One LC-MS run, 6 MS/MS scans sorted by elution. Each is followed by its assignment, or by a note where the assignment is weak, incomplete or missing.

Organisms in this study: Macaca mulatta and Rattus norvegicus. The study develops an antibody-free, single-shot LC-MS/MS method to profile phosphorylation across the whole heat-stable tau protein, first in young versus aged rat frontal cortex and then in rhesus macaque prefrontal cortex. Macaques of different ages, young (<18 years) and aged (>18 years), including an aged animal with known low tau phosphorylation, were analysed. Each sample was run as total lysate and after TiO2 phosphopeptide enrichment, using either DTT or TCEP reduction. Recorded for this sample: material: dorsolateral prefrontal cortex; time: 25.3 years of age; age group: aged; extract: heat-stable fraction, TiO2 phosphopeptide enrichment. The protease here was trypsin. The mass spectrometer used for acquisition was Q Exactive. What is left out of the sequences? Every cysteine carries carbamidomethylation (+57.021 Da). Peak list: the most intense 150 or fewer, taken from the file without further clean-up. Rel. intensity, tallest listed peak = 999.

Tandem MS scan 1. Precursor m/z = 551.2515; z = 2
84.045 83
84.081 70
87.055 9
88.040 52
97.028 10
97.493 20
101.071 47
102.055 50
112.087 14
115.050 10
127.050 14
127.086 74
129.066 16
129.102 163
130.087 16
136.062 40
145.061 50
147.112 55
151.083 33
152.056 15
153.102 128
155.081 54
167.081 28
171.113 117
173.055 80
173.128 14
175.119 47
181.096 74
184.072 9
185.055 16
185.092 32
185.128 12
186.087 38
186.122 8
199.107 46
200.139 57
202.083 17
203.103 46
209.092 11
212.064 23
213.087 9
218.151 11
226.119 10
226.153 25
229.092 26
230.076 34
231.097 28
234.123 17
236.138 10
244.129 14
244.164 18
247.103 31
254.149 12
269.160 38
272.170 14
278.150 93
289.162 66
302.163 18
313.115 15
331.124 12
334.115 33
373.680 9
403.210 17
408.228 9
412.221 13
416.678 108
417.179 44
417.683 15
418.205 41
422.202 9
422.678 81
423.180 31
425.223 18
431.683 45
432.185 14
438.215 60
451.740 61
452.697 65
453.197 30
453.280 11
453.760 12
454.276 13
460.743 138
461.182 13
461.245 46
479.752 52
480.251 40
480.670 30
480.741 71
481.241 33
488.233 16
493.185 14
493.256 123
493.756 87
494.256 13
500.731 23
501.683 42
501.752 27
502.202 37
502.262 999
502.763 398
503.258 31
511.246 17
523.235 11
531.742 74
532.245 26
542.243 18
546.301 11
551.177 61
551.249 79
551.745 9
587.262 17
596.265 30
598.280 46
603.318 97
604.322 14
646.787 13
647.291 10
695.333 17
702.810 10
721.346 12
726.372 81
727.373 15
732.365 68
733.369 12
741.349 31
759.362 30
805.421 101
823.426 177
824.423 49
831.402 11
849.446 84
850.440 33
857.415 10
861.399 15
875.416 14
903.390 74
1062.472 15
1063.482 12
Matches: unknown
Observed mass: 1100.488 Da

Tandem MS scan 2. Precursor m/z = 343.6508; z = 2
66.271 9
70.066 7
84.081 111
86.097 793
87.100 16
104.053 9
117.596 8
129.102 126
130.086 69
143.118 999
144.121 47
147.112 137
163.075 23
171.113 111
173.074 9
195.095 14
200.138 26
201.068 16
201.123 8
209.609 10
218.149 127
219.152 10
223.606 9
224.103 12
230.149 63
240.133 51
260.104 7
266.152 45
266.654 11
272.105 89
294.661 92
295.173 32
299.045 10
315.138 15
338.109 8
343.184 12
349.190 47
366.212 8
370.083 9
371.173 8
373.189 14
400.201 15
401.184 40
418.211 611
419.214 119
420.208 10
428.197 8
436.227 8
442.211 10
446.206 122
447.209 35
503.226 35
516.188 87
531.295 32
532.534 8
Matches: no peptide assigned
Observed mass: 685.287 Da

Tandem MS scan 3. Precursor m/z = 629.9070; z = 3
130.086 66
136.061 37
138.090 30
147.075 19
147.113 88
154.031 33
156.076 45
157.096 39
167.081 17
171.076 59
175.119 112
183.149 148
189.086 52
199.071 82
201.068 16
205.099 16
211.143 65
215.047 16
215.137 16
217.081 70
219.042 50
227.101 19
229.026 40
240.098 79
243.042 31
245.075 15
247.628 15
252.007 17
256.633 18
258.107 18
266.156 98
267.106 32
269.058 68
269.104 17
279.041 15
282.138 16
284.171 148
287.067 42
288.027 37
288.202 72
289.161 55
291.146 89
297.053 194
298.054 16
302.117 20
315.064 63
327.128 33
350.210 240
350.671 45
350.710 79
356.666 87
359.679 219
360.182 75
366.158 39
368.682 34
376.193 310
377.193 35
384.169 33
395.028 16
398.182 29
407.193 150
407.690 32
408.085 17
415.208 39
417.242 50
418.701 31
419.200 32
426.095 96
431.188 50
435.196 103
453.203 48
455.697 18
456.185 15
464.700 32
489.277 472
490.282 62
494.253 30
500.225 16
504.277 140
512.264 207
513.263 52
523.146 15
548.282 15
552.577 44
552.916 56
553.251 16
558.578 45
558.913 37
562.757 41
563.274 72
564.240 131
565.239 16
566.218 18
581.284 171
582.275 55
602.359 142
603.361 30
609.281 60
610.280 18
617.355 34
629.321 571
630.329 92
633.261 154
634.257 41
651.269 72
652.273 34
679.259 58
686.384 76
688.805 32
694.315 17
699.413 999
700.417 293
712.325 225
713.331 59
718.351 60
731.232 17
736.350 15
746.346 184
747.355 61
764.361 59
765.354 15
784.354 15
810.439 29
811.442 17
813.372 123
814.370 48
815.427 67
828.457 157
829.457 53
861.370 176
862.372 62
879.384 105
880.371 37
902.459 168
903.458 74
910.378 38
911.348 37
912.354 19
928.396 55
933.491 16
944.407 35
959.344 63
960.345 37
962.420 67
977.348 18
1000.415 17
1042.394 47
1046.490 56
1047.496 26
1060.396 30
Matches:
  ESVHES[Phospho]IDTMS[Phospho]PMHK (0.95)
Backbone bonds with an ion: 8 of 14 | Observed mass: 1886.699 Da
Annotation: 130.09 -> y1-NH3, 147.11 -> y1, 189.09 -> a2, 199.07 -> b2-H2O, 217.08 -> b2, 256.63 -> y4(2+), 284.17 -> y2, 291.15 -> y5-H3PO4(2+), 356.67 -> y6-H3PO4(2+), 366.16 -> int(PMH), 398.18 -> y3-NH3, 407.19 -> y7-H3PO4(2+), 415.21 -> y3, 435.20 -> b4-H2O, 453.20 -> b4, 456.19 -> y7(2+), 464.70 -> y8-H3PO4(2+), 494.25 -> y4-H2O, 512.26 -> y4, 513.26 -> y4 M+1, 564.24 -> b5-H2O, 565.24 -> b5-H2O M+1, 581.28 -> y5-H3PO4, 651.27 -> b6-H3PO4, 652.27 -> b6-H3PO4 M+1, 679.26 -> y5, 712.33 -> y6-H3PO4, 713.33 -> y6-H3PO4 M+1, 731.23 -> b6-H2O, 764.36 -> b7-H3PO4, 813.37 -> y7-H3PO4, 814.37 -> y7-H3PO4 M+1, 879.38 -> b8-H3PO4, 911.35 -> y7, 912.35 -> y7 M+1, 928.40 -> y8-H3PO4, 959.34 -> b8-H2O, 960.35 -> b8-H2O M+1, 977.35 -> b8, 1060.40 -> b9-H2O

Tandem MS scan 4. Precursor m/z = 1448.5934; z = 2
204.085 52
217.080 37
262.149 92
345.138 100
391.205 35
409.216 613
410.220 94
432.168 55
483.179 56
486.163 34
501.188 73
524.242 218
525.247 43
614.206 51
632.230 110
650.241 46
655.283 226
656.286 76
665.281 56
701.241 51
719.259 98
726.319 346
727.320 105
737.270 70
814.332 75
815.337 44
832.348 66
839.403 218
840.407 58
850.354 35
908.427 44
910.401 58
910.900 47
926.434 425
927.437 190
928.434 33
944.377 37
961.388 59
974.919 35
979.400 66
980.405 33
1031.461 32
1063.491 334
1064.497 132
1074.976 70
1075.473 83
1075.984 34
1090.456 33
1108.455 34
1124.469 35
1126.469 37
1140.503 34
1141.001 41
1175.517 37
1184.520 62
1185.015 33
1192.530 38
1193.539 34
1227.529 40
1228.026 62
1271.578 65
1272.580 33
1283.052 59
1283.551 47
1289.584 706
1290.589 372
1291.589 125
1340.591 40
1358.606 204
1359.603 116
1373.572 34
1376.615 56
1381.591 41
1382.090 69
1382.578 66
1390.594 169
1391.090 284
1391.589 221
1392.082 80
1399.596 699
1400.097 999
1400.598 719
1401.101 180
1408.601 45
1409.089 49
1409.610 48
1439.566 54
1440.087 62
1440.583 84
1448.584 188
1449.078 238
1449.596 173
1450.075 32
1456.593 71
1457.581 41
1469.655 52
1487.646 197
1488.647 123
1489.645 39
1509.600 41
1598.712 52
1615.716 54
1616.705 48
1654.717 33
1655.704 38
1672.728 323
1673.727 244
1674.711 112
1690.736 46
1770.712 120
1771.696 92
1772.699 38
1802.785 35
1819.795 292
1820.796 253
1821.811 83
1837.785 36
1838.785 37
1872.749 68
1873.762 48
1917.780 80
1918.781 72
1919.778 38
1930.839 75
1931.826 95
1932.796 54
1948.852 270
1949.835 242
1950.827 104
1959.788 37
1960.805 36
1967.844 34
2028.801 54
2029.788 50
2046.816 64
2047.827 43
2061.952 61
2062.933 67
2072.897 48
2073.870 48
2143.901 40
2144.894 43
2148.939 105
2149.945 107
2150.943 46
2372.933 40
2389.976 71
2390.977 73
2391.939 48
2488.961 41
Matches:
  SEQSSMSIEFGQES[Phospho]PEHSLAMDFSR (0.99)
Backbone bonds with an ion: 19 of 24 | Observed mass: 2895.172 Da
Annotation: 217.08 -> b2, 262.15 -> y2, 345.14 -> b3, 391.21 -> y3-H2O, 409.22 -> y3, 410.22 -> y3 M+1, 432.17 -> b4, 501.19 -> b5-H2O, 524.24 -> y4, 525.25 -> y4 M+1, 632.23 -> b6-H2O, 650.24 -> b6, 655.28 -> y5, 656.29 -> y5 M+1, 719.26 -> b7-H2O, 726.32 -> y6, 727.32 -> y6 M+1, 737.27 -> b7, 832.35 -> b8-H2O, 839.40 -> y7, 840.41 -> y7 M+1, 850.35 -> b8, 908.43 -> y8-H2O, 910.40 -> y16-H3PO4(2+), 910.90 -> y16-H3PO4(2+) M+1, 926.43 -> y8, 927.44 -> y8 M+1, 928.43 -> y8 M+2, 961.39 -> b9-H2O, 974.92 -> y17-H3PO4(2+), 979.40 -> b9, 980.41 -> b9 M+1, 1031.46 -> y18-H3PO4(2+), 1063.49 -> y9, 1064.50 -> y9 M+1, 1074.98 -> y19-H3PO4(2+), 1075.47 -> y19-H3PO4(2+) M+1, 1075.98 -> y19-H3PO4(2+) M+2, 1108.46 -> b10-H2O, 1126.47 -> b10, 1140.50 -> y20-H3PO4(2+), 1141.00 -> y20-H3PO4(2+) M+1, 1175.52 -> y10-NH3, 1192.53 -> y10, 1193.54 -> y10 M+1, 1227.53 -> y22-H3PO4(2+), 1228.03 -> y22-H3PO4(2+) M+1, 1271.58 -> y11-H2O, 1272.58 -> y11-H2O M+1, 1289.58 -> y11, 1290.59 -> y11 M+1, 1291.59 -> y11 M+2, 1358.61 -> y12-H3PO4, 1359.60 -> y12-H3PO4 M+1, 1399.60 -> parent-H3PO4(2+), 1400.10 -> parent-H3PO4(2+) M+1, 1400.60 -> parent-H3PO4(2+) M+2, 1401.10 -> parent-H3PO4(2+) M+3, 1439.57 -> parent-H2O(2+), 1448.58 -> parent(2+), 1449.08 -> parent(2+) M+1, 1456.59 -> y12, 1487.65 -> y13-H3PO4, 1488.65 -> y13-H3PO4 M+1, 1489.65 -> y13-H3PO4 M+2, 1509.60 -> b14-H3PO4, 1615.72 -> y14-H3PO4, 1672.73 -> y15-H3PO4, 1673.73 -> y15-H3PO4 M+1, 1770.71 -> y15, 1819.80 -> y16-H3PO4, 1820.80 -> y16-H3PO4 M+1, 1821.81 -> y16-H3PO4 M+2, 1872.75 -> b17-H3PO4, 1873.76 -> b17-H3PO4 M+1, 1917.78 -> y16, 1918.78 -> y16 M+1, 1919.78 -> y16 M+2, 1948.85 -> y17-H3PO4, 1959.79 -> b18-H3PO4, 1960.81 -> b18-H3PO4 M+1, 2028.80 -> y17-H2O, 2029.79 -> y17-H2O M+1, 2046.82 -> y17, 2047.83 -> y17 M+1, 2143.90 -> b20-H3PO4, 2144.89 -> b20-H3PO4 M+1, 2148.94 -> y19-H3PO4, 2149.95 -> y19-H3PO4 M+1, 2150.94 -> y19-H3PO4 M+2, 2372.93 -> b21, 2389.98 -> b22-H3PO4, 2390.98 -> b22-H3PO4 M+1

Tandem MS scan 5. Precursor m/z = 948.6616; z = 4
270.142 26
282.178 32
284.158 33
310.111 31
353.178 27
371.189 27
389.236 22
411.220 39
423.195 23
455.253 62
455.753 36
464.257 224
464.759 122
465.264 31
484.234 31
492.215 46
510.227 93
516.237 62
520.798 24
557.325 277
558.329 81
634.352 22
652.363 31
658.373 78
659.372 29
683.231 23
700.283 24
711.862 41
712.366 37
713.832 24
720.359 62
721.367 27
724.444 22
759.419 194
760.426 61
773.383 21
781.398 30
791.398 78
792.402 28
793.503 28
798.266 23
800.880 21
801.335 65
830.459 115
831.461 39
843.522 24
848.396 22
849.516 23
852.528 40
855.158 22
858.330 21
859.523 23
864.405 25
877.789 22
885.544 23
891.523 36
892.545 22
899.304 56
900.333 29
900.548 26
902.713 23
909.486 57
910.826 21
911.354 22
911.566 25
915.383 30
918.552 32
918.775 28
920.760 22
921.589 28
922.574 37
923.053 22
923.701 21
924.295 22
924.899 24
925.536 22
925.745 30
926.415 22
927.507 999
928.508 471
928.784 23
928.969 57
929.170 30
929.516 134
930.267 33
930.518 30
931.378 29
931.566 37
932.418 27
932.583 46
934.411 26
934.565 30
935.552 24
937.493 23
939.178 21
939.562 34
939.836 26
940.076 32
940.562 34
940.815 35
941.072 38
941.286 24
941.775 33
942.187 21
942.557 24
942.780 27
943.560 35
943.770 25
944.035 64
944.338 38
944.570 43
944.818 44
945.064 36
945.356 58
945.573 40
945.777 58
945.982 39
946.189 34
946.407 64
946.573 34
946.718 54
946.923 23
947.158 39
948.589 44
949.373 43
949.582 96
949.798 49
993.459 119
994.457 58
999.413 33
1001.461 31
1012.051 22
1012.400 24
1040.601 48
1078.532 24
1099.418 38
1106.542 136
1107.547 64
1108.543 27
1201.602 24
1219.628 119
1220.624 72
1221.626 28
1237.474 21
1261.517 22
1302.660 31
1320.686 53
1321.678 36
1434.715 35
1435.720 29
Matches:
  GHDLSPLASDILTNTS[Phospho]GS[Phospho]MDEGDDYLPATTPALEK (0.35)
  GHDLSPLASDILTNT[Phospho]SGS[Phospho]MDEGDDYLPATTPALEK (0.20)
  GHDLSPLASDILTNT[Phospho]S[Phospho]GSMDEGDDYLPATTPALEK (0.20)
  GHDLSPLASDILTNTS[Phospho]GSMDEGDDY[Phospho]LPATTPALEK (0.05)
  anything else (0.20)
The peaks do not settle the modification site.
Observed mass: 3790.617 Da
Annotation (first sequence): 270.14 -> int(PAT), 282.18 -> int(PLA), 310.11 -> b3, 371.19 -> int(PATT), 389.24 -> y3, 411.22 -> int(PALE), 423.20 -> b4, 455.25 -> y9-H2O(2+), 455.75 -> y9-H2O(2+) M+1, 464.26 -> y9(2+), 464.76 -> y9(2+) M+1, 465.26 -> y9(2+) M+2, 484.23 -> int(PLASD), 492.22 -> b5-H2O, 510.23 -> b5, 520.80 -> y10(2+), 557.33 -> y5, 558.33 -> y5 M+1, 658.37 -> y6, 659.37 -> y6 M+1, 720.36 -> b7, 721.37 -> b7 M+1, 759.42 -> y7, 760.43 -> y7 M+1, 773.38 -> b8-H2O, 791.40 -> b8, 792.40 -> b8 M+1, 830.46 -> y8, 831.46 -> y8 M+1, 909.49 -> y9-H2O, 927.51 -> y9, 928.51 -> y9 M+1, 993.46 -> b10, 994.46 -> b10 M+1, 1040.60 -> y10, 1106.54 -> b11, 1107.55 -> b11 M+1, 1108.54 -> b11 M+2, 1201.60 -> b12-H2O, 1219.63 -> b12, 1220.62 -> b12 M+1, 1221.63 -> b12 M+2, 1237.47 -> b23(2+), 1302.66 -> b13-H2O, 1320.69 -> b13, 1321.68 -> b13 M+1, 1434.72 -> b14, 1435.72 -> b14 M+1

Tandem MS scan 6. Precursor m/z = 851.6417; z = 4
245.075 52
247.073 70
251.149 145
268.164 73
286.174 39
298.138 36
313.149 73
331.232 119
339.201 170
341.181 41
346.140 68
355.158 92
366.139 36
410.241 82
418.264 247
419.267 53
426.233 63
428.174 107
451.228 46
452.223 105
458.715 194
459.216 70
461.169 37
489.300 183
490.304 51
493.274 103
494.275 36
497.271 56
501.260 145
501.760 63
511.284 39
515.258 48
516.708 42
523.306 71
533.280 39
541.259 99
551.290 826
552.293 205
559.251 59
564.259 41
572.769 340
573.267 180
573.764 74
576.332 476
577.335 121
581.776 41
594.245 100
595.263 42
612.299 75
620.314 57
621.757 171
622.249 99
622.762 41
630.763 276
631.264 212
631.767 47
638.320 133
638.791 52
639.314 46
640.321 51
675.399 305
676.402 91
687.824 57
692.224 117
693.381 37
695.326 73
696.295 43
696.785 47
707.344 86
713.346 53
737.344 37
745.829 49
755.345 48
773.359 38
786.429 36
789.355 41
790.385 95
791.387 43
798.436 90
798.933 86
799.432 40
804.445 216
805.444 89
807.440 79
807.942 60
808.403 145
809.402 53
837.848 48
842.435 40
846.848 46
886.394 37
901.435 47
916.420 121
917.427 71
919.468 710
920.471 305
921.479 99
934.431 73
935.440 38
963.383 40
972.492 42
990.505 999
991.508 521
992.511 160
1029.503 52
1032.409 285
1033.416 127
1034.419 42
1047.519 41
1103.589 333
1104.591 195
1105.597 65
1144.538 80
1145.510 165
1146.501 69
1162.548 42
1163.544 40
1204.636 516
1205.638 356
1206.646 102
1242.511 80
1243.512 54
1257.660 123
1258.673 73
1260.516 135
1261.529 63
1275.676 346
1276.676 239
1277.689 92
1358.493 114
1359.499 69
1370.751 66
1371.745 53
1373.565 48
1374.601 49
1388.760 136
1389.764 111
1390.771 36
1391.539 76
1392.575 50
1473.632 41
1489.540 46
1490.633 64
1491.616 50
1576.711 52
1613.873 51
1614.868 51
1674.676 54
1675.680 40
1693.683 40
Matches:
  HLSNVSS[Phospho]TGS[Phospho]IDMVDSPQLATLADEVSASLAK (0.70)
  HLSNVSST[Phospho]GS[Phospho]IDMVDSPQLATLADEVSASLAK (0.20)
  HLSNVSS[Phospho]T[Phospho]GSIDMVDSPQLATLADEVSASLAK (0.05)
The peaks do not settle the modification site.
Observed mass: 3402.538 Da
Annotation (first sequence): 245.08 -> int(DE), 247.07 -> int(DM), 251.15 -> b2, 268.16 -> int(LAT-H2O), 286.17 -> int(LAT), 313.15 -> int(SPQ), 331.23 -> y3, 339.20 -> int(PQL), 346.14 -> int(DMV), 410.24 -> int(PQLA), 418.26 -> y4, 419.27 -> y4 M+1, 426.23 -> int(SPQL), 428.17 -> int(DSPQ), 451.23 -> y9-H2O(2+), 452.22 -> b4, 461.17 -> int(DMVD), 489.30 -> y5, 490.30 -> y5 M+1, 511.28 -> int(PQLAT), 516.71 -> b10-H3PO4(2+), 533.28 -> b5-H2O, 551.29 -> b5, 552.29 -> b5 M+1, 576.33 -> y6, 577.34 -> y6 M+1, 620.31 -> b6-H2O, 630.76 -> b12-H3PO4(2+), 631.26 -> b12-H3PO4(2+) M+1, 631.77 -> b12-H3PO4(2+) M+2, 638.32 -> b6, 675.40 -> y7, 676.40 -> y7 M+1, 707.34 -> b7-H3PO4, 786.43 -> y8-H2O, 798.44 -> y16-H2O(2+), 798.93 -> y16-H2O(2+) M+1, 799.43 -> y16-H2O(2+) M+2, 804.45 -> y8, 805.44 -> y8 M+1, 807.44 -> y16(2+), 807.94 -> y16(2+) M+1, 842.44 -> y17-NH3(2+), 846.85 -> b16-H3PO4(2+), 919.47 -> y9, 920.47 -> y9 M+1, 921.48 -> y9 M+2, 963.38 -> b9, 972.49 -> y10-H2O, 990.51 -> y10, 991.51 -> y10 M+1, 992.51 -> y10 M+2, 1032.41 -> b10-H3PO4, 1033.42 -> b10-H3PO4 M+1, 1034.42 -> b10-H3PO4 M+2, 1103.59 -> y11, 1104.59 -> y11 M+1, 1105.60 -> y11 M+2, 1204.64 -> y12, 1205.64 -> y12 M+1, 1206.65 -> y12 M+2, 1257.66 -> y13-H2O, 1258.67 -> y13-H2O M+1, 1260.52 -> b12-H3PO4, 1261.53 -> b12-H3PO4 M+1, 1275.68 -> y13, 1276.68 -> y13 M+1, 1277.69 -> y13 M+2, 1358.49 -> b12, 1359.50 -> b12 M+1, 1370.75 -> y14-H2O, 1371.75 -> y14-H2O M+1, 1374.60 -> y26-H2O(2+), 1388.76 -> y14, 1389.76 -> y14 M+1, 1390.77 -> y14 M+2, 1489.54 -> b13, 1490.63 -> b14-H3PO4, 1613.87 -> y16, 1614.87 -> y16 M+1